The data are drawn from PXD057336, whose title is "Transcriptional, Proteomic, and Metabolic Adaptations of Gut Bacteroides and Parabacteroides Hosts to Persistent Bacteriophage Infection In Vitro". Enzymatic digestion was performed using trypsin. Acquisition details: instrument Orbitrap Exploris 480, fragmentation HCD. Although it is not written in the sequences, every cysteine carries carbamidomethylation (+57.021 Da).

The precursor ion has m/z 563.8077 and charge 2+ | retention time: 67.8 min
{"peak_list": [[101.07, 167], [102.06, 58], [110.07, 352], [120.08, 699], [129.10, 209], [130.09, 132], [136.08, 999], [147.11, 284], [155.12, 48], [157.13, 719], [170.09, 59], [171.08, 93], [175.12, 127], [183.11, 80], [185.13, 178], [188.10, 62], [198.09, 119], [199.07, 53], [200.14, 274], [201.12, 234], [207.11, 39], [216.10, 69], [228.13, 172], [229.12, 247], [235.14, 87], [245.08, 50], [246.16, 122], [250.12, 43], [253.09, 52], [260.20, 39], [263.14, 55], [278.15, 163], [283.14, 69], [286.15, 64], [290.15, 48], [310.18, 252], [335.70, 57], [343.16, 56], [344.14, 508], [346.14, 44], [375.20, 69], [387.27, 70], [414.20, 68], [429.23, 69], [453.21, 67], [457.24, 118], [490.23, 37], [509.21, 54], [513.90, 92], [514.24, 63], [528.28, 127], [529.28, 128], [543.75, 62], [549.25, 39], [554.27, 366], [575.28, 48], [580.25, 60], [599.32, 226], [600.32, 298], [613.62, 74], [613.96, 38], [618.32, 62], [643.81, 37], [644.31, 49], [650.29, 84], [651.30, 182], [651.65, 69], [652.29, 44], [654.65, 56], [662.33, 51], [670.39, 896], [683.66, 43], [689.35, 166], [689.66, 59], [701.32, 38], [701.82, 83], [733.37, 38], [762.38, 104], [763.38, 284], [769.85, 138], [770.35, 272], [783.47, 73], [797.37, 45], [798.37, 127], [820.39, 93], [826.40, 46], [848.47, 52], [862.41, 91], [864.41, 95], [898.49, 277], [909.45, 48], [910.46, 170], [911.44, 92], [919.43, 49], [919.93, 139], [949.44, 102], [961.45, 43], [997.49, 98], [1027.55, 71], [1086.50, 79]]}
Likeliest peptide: VEDIPADVLR (very high)
PTMs: none
Monoisotopic mass: 1125.6030 Da
Precursor error: -1.9 ppm
Matched intensity: 19%
Bonds covered: 6 of 9
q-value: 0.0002
Precursor neutral mass: 1125.601 Da
Explained peaks: 175.12 y1 +R; 387.27 y3 +VL; 670.39 y6 +PAD; 335.70 y6++; 783.47 y7 +I; 898.49 y8 +D; 1027.55 y9 +E; 229.12 b2 +VE; 344.14 b3 +D; 201.12 a2; 102.06 Imm-E
Likely co-fragmented peptide: QSFYAAFYK, 2+, precursor 562.77. Ions: 147.11 y1; 216.10 b2; 310.18 y2; 457.24 y3; 528.28 y4; 599.32 y5; 762.38 y6; 909.45 y7